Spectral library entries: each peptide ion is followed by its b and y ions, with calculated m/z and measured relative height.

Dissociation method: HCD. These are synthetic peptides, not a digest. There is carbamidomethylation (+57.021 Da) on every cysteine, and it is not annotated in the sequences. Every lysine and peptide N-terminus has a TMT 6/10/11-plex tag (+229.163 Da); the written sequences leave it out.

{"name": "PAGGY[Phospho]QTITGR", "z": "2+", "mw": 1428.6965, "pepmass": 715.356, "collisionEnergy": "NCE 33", "mz": [175.119, 232.140, 333.188, 398.260, 446.272, 455.282, 512.303, 547.320, 675.378, 755.333, 883.391, 975.430, 984.439, 1032.451, 1097.523, 1103.488, 1255.592], "intensity": [100, 70, 120, 100, 30, 30, 10, 10, 999, 20, 20, 10, 20, 50, 30, 20, 30], "annotation": ["y(1)", "y(2)", "y(3)", "b(2)", "y(4)", "b(3)", "b(4)", "y(5)", "y(6)", "b(5)", "b(6)", "y(8)", "b(7)", "y(9)", "b(8)", "y(10)", "b(10)"]}

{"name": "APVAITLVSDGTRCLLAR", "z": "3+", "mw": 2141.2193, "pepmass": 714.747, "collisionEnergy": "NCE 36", "mz": [175.119, 246.156, 301.207, 359.240, 398.260, 472.324, 473.766, 497.328, 531.280, 568.366, 574.796, 624.330, 632.355, 680.872, 681.450, 731.396, 755.943, 782.497, 787.938, 823.456, 835.958, 872.991, 892.501, 895.581, 921.517, 946.525, 949.043, 984.561, 1081.682, 1148.584, 1196.709], "intensity": [300, 40, 450, 30, 10, 30, 999, 80, 20, 240, 10, 20, 60, 20, 150, 40, 20, 160, 30, 80, 30, 30, 50, 80, 619, 90, 90, 140, 20, 10, 190], "annotation": ["y(1)", "y(2)", "b(1)", "y(3)", "b(2)", "y(4)", "y(8)^2", "b(3)", "y(9)^2", "b(4)", "y(10)^2", "y(11)^2", "y(5)", "y(12)^2", "b(5)", "y(13)^2", "b(13)^2", "b(6)", "y(14)^2", "y(15)^2", "b(14)^2", "y(16)^2", "b(15)^2", "b(7)", "y(17)^2", "y(8)", "b(16)^2", "b(17)^2", "b(9)", "y(10)", "b(10)"]}

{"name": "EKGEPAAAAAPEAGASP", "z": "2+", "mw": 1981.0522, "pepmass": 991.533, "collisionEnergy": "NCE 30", "mz": [116.071, 203.103, 359.213, 402.198, 606.853, 628.294, 642.372, 677.890, 699.331, 716.471, 726.417, 773.492, 790.938, 826.456, 854.967, 890.486, 902.535, 934.002, 1070.625, 1141.662, 1212.699, 1283.736, 1354.773, 1580.868], "intensity": [30, 70, 10, 30, 200, 210, 480, 999, 40, 20, 20, 10, 270, 190, 300, 320, 140, 270, 40, 70, 100, 190, 470, 20], "annotation": ["y(1)", "y(2)", "b(1)", "y(5)", "b(8)^2", "y(7)", "b(9)^2", "b(10)^2", "y(8)", "b(2)", "b(11)^2", "b(3)", "b(12)^2", "b(13)^2", "b(14)^2", "b(15)^2", "b(4)", "b(16)^2", "b(6)", "b(7)", "b(8)", "b(9)", "b(10)", "b(12)"]}

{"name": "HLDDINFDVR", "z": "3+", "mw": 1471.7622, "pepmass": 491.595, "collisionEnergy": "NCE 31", "mz": [175.119, 184.118, 240.660, 268.645, 274.187, 298.174, 355.687, 367.229, 389.214, 412.229, 469.251, 480.313, 536.283, 542.785, 595.340, 650.326, 710.367, 763.410, 823.451, 878.437, 937.494, 993.464], "intensity": [80, 30, 30, 20, 719, 350, 999, 340, 160, 40, 60, 60, 160, 10, 90, 400, 539, 40, 50, 50, 30, 20], "annotation": ["y(1)", "b(1)^2", "b(2)^2", "y(4)^2", "y(2)", "b(3)^2", "b(4)^2", "b(1)", "y(3)", "b(5)^2", "b(6)^2", "b(2)", "y(4)", "b(7)^2", "b(3)", "y(5)", "b(4)", "y(6)", "b(5)", "y(7)", "b(6)", "y(8)"]}